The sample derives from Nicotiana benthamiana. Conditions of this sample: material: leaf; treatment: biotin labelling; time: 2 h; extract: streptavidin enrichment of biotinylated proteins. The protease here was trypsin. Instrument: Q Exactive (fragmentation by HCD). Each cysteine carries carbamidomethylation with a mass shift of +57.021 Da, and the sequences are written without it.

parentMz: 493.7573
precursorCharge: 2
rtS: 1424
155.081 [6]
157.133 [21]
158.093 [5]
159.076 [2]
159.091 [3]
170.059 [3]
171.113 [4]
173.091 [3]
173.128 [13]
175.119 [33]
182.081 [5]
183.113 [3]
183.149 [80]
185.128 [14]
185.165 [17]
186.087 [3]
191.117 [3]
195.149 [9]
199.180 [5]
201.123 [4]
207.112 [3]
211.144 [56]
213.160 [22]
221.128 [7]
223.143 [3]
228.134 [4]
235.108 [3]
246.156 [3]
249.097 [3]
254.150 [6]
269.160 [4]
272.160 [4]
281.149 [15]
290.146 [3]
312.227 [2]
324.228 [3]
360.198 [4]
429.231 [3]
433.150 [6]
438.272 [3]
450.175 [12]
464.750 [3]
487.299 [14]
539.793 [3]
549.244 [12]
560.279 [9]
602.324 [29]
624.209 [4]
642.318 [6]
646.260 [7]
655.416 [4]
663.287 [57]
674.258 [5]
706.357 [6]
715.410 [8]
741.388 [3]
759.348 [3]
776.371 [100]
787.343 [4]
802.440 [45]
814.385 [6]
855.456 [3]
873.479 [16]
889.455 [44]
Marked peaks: 776.371 (y6) | 183.149 (a2) | 663.287 (y5) | 211.144 (b2) | 889.455 (y7) | 175.119 (y1) | 549.244 (y4) | 450.175 (y3) | 646.260 (y5-NH3) | 433.150 (y3-NH3) | 158.093 (y1-NH3) | 228.134 (int(IN)) | 438.272 (b4) | 324.228 (b3) | 759.348 (y6-NH3) | 290.146 (y2)
Leading candidate: PLINVCDR
Reliability: 0.99
Mass error: -1.5 ppm
Bonds covered: 7 of 7
Precursor neutral mass: 985.500 Da